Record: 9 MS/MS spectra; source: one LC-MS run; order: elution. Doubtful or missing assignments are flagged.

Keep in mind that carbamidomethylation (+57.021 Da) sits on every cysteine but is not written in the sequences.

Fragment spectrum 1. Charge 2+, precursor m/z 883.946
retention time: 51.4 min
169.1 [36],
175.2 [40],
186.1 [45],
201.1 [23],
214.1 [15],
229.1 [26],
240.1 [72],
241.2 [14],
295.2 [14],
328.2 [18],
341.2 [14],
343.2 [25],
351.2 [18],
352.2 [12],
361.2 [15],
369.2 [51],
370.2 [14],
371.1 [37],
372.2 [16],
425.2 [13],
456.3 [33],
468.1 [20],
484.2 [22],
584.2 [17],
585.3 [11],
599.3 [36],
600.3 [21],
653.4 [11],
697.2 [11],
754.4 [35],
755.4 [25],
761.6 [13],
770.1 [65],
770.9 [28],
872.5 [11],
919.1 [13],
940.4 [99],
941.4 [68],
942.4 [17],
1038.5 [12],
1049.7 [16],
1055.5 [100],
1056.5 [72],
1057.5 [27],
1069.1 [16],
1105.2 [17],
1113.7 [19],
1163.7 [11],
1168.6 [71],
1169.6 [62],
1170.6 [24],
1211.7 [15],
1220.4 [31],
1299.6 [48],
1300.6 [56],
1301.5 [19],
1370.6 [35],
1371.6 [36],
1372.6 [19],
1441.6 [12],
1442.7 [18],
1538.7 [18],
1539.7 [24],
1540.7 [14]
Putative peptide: VEPAAMLN[Deamidated]GEGLQSPPR
ID confidence: very likely, 95%
Formula: C75H123N21O26S; Intensity explained: 55%; Protein's organism: Homo sapiens
Peaks accounted for: y1 at 175.2, a2 at 201.1, b2 at 229.1, y3-H2O at 351.2, y3 at 369.2, y3 isotope at 370.2, y4 at 456.3, b5 at 468.1, y5 at 584.2, b6 at 599.3, y6 at 697.2, y7 at 754.4, y15(2+) at 770.1, y9 at 940.4, y9 isotope at 941.4, y10-NH3 at 1038.5, y10 at 1055.5, y10 isotope at 1056.5, y11 at 1168.6, y11 isotope at 1169.6, y12 at 1299.6, y13 at 1370.6, y13 isotope at 1371.6, y14 at 1441.6, y15 at 1538.7

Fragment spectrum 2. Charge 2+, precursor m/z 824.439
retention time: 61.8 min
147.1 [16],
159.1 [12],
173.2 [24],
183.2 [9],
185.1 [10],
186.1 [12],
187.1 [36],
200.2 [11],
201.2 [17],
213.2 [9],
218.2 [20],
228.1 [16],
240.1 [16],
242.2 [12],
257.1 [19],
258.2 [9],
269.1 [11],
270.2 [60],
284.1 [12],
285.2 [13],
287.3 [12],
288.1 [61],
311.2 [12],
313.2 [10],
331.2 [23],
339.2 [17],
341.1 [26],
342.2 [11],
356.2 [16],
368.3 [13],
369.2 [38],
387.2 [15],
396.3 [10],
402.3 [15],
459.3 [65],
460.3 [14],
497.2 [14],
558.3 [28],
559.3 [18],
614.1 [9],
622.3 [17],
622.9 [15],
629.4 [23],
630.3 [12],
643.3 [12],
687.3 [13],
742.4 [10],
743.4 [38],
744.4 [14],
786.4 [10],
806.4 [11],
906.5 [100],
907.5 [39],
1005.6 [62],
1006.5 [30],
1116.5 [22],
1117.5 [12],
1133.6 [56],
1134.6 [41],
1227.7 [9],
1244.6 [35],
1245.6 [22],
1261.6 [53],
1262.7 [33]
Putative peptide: GQ[Deamidated]TVQQVYNAVGALAK
ID confidence: very likely, 95%
Formula: C72H118N20O24; Intensity explained: 72%
Peaks accounted for: y1 at 147.1, a2 at 159.1, b2 at 187.1, y2-H2O at 200.2, y2 at 218.2, b3-H2O at 270.2, b3 at 288.1, y3-H2O at 313.2, y3 at 331.2, b4-H2O at 369.2, b4 at 387.2, y4 at 402.3, y5 at 459.3, y5 isotope at 460.3, b5-H2O at 497.2, y6 at 558.3, y7 at 629.4, y7 isotope at 630.3, b6 at 643.3, b7 at 742.4, y8 at 743.4, y8 isotope at 744.4, y9 at 906.5, y9 isotope at 907.5, y10 at 1005.6, y10 isotope at 1006.5, y11-NH3 at 1116.5, y11-NH3 isotope at 1117.5, y11 at 1133.6, y11 isotope at 1134.6, y12-NH3 at 1244.6, y12-NH3 isotope at 1245.6, y12 at 1261.6, y12 isotope at 1262.7

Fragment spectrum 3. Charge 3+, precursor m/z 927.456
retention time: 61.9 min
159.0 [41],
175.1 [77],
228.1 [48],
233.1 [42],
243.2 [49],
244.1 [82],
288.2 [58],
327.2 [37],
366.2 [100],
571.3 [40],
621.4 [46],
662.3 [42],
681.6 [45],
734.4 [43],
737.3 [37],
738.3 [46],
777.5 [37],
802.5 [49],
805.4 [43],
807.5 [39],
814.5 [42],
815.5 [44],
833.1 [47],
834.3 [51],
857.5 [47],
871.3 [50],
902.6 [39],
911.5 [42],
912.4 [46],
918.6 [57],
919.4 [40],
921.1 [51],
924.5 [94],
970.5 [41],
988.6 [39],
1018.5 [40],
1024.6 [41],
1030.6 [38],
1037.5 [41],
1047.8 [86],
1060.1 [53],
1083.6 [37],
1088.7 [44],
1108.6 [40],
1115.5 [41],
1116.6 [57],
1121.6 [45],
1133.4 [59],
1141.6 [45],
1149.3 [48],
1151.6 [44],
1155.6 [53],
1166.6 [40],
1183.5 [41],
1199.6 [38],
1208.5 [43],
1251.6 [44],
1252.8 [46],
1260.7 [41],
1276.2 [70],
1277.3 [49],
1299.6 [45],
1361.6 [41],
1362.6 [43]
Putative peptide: VEHIAALAQELN[Deamidated]ELDYHEAASVNSR
ID confidence: toss-up, 50%
Runners-up: VEHIAALAQ[Deamidated]ELNELDYHEAASVNSR (long shot, 25%); VEHIAALAQELNELDYHEAASVNSR as its M+1 isotope (long shot, 10%); another sequence or form (long shot, 15%)
Protein's organism: Homo sapiens
Peaks accounted for (first sequence): y1 at 175.1, b3 at 366.2, b6 at 621.4, y12(2+) at 681.6, b7 at 734.4, b8 at 805.4, y16(2+) at 924.5, y9 at 970.5, y17(2+) at 988.6, y10 at 1133.4, y21(2+) at 1151.6, y22(2+) at 1208.5, y12 at 1361.6, y12 isotope at 1362.6

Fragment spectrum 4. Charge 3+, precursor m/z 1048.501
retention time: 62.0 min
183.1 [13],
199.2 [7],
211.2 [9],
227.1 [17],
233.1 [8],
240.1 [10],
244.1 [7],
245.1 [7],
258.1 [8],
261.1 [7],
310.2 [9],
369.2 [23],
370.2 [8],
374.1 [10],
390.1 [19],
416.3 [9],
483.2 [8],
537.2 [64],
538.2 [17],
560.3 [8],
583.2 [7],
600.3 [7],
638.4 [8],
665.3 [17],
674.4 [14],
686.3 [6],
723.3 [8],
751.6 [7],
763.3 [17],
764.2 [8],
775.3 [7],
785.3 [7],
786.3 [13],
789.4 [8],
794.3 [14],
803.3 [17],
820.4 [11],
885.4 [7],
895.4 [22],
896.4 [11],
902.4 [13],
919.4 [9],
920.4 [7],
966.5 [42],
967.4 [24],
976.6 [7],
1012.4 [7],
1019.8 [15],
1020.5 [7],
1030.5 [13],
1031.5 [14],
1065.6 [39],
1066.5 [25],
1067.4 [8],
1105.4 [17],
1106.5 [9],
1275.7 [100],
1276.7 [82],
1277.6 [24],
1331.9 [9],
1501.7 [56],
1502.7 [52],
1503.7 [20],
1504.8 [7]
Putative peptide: VSAVNEYGVGEPYEM[Oxidation]PEPIVATEQPAPPR as its M+1 isotope
ID confidence: likely, 65%
Runners-up: another sequence or form (long shot, 35%)
Peaks accounted for: b3-H2O at 240.1, b3 at 258.1, y3 at 369.2, y3 isotope at 370.2, y5 at 537.2, y5 isotope at 538.2, b6-NH3 at 583.2, b6 at 600.3, y12(2+) at 638.4, y6 at 665.3, y14(2+) at 751.6, b7 at 763.3, b7 isotope at 764.2, y7 at 794.3, b8-NH3 at 803.3, b8 at 820.4, y8 at 895.4, y8 isotope at 896.4, b9-NH3 at 902.4, b9 at 919.4, y9 at 966.5, y9 isotope at 967.4, b10 at 976.6, y18(2+) at 1019.8, b19-H2O(2+) at 1030.5, y10 at 1065.6, y10 isotope at 1066.5, b11 at 1105.4, b11 isotope at 1106.5, y12 at 1275.7, y12 isotope at 1276.7, y14 at 1501.7, y14 isotope at 1502.7

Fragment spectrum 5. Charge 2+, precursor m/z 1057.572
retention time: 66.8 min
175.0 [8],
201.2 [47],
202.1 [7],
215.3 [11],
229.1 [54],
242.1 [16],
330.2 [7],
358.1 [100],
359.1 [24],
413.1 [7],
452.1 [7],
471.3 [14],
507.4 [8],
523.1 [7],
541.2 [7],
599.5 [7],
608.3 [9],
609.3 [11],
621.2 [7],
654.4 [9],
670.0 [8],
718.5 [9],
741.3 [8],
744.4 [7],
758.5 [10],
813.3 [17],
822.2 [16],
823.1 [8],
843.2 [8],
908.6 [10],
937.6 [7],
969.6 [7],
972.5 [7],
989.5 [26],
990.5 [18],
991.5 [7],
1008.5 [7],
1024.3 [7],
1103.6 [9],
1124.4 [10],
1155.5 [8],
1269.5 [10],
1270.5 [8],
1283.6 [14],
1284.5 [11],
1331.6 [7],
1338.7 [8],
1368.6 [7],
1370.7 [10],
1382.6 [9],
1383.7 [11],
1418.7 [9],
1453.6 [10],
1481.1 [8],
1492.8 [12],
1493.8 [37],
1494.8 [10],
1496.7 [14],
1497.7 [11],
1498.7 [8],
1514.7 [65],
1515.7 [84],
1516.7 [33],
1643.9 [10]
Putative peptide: DIEIKPSVELPFHTFNVK as its M+1 isotope
ID confidence: likely, 75%
Runners-up: DIEIKPSVELPFHTFN[Deamidated]VK (long shot, 15%)
The 1 Da shift has two readings: isotope or deamidation.
Protein's organism: Homo sapiens
Peaks accounted for (first sequence): a2 at 201.2, b2 at 229.1, a3 at 330.2, b3 at 358.1, b3 isotope at 359.1, b4 at 471.3, y4 at 507.4, y5 at 608.3, y14(2+) at 822.2, y8-NH3 at 972.5, y8 at 989.5, y8 isotope at 990.5, b12 at 1368.6, y13-H2O at 1496.7, y13 at 1514.7

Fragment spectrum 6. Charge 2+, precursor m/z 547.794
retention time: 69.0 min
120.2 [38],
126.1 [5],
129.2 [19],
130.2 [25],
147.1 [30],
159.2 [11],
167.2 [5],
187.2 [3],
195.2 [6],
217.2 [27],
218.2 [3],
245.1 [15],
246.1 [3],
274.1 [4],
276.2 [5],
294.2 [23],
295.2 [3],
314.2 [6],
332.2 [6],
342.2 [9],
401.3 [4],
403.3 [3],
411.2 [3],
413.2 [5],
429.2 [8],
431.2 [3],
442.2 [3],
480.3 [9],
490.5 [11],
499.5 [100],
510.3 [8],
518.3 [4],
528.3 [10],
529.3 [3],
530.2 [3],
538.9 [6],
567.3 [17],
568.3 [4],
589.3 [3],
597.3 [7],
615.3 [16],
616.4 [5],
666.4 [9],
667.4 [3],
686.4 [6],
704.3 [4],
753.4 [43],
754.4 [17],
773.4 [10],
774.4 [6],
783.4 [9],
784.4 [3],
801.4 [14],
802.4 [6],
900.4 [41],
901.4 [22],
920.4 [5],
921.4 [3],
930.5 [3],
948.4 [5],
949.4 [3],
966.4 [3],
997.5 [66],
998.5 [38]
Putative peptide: PPFSVSWFK
ID confidence: very likely, 90%
Formula: C56H75N11O12; Intensity explained: 79%; Protein's organism: Homo sapiens
Peaks accounted for: immonium F at 120.2, y1 at 147.1, immonium W at 159.2, a2 at 167.2, b2 at 195.2, y2-H2O at 276.2, y2 at 294.2, a3 at 314.2, b3 at 342.2, b4-H2O at 411.2, b4 at 429.2, y3 at 480.3, y8-H2O(2+) at 490.5, y8(2+) at 499.5, b5-H2O at 510.3, b5 at 528.3, b5 isotope at 529.3, precursor-H2O(2+) at 538.9, y4 at 567.3, y4 isotope at 568.3, b6-H2O at 597.3, b6 at 615.3, b6 isotope at 616.4, y5 at 666.4, y5 isotope at 667.4, y6 at 753.4, y6 isotope at 754.4, a7 at 773.4, b7-H2O at 783.4, b7-H2O isotope at 784.4, b7 at 801.4, b7 isotope at 802.4, y7 at 900.4, y7 isotope at 901.4, b8-H2O at 930.5, b8 at 948.4, b8 isotope at 949.4, y8 at 997.5, y8 isotope at 998.5

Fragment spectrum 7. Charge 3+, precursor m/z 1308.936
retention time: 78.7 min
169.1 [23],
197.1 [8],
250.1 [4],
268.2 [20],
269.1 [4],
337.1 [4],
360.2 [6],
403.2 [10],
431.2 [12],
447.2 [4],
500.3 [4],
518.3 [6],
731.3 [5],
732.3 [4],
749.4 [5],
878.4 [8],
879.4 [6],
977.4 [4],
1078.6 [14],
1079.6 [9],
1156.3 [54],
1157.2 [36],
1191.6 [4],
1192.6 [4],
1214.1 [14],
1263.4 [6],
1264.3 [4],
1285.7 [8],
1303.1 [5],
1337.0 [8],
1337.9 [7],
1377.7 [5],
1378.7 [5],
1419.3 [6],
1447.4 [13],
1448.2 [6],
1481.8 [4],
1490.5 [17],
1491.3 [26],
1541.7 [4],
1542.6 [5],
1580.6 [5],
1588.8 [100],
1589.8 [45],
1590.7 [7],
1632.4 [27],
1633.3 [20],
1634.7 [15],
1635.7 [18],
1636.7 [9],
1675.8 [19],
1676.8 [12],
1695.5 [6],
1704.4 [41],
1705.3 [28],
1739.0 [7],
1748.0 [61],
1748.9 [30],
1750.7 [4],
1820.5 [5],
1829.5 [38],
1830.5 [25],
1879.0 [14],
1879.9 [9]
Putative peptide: no reliable match

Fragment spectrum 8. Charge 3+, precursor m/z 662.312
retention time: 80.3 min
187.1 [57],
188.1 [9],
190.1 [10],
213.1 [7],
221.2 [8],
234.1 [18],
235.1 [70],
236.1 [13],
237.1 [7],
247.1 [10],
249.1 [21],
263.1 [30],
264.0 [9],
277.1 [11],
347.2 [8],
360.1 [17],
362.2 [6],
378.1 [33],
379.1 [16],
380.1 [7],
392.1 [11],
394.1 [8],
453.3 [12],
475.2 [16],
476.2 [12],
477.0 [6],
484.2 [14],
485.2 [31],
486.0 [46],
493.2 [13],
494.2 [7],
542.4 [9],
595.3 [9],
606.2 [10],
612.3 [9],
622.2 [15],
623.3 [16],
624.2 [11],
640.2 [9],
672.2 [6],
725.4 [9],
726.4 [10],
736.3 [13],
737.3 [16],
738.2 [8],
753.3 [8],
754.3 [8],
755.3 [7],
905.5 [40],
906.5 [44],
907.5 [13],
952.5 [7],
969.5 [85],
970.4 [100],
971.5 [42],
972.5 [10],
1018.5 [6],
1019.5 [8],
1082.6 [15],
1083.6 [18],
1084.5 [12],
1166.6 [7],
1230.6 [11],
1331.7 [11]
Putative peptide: MMDFETFLPM[Oxidation]LQ[Deamidated]HISK
ID confidence: toss-up, 55%
Runners-up: MMDFETFLP[Oxidation]MLQ[Deamidated]HISK (long shot, 25%); another sequence or form (long shot, 20%)
The fragments leave the site open.
Peaks accounted for (first sequence): y2 at 234.1, a2 at 235.1, b2 at 263.1, y3 at 347.2, b3-H2O at 360.1, y9(3+) at 362.2, b3 at 378.1, y4 at 484.2, y8(2+) at 486.0, y9(2+) at 542.4, y5-H2O at 595.3, y6 at 726.4, b6-H2O at 737.3, b6-H2O isotope at 738.2, b6 at 755.3, y8-H2O at 952.5, y8 at 970.4, y8 isotope at 971.5, y9 at 1083.6, y9 isotope at 1084.5, y10 at 1230.6, y11 at 1331.7

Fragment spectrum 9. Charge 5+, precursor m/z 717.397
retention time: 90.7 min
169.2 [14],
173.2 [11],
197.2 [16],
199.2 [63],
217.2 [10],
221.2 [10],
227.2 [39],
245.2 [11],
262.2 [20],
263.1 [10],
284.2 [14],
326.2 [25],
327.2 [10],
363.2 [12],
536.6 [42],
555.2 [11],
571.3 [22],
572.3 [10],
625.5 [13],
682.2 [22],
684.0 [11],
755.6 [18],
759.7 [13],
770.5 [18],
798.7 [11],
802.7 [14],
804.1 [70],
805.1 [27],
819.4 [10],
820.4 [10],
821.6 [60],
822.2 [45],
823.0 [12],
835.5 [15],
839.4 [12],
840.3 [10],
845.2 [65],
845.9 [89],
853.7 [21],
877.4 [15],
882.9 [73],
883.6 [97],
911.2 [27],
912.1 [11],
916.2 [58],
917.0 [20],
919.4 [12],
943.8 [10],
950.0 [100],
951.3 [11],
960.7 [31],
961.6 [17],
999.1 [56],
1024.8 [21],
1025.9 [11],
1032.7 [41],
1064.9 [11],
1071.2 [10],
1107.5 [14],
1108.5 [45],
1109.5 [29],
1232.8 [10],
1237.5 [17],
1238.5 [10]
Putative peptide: LLFNTFTVLAGEDLKVDVPFIGRPTPAVTWHK as its M+1 isotope
ID confidence: very likely, 85%
Runners-up: another sequence or form (long shot, 15%)
Formula: C170H261N41O44; Intensity explained: 46%; Protein's organism: Homo sapiens
Peaks accounted for: a2 at 199.2, b2 at 227.2, y2 at 284.2, y4 at 571.3, y11(2+) at 625.5, y12(2+) at 682.2, y13(2+) at 755.6, y20(3+) at 759.7, y21(3+) at 802.7, y14(2+) at 804.1, b7-H2O at 819.4, y22(3+) at 821.6, y23(3+) at 845.2, y15(2+) at 853.7, y24(3+) at 882.9, y16(2+) at 911.2, y25(3+) at 916.2, b8-NH3 at 919.4, y26(3+) at 950.0, y17(2+) at 960.7, y18(2+) at 1024.8

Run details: Sample organism: Homo sapiens. Recorded for this sample: material: skeletal muscle biopsy; clinical group: healthy (no neuromuscular disorder); extract: whole tissue protein lysate, tryptic digest. The digest was prepared with trypsin. Acquisition: HCD on Orbitrap Fusion Lumos. Low-resolution MS/MS; allow 0.5 m/z on fragment masses.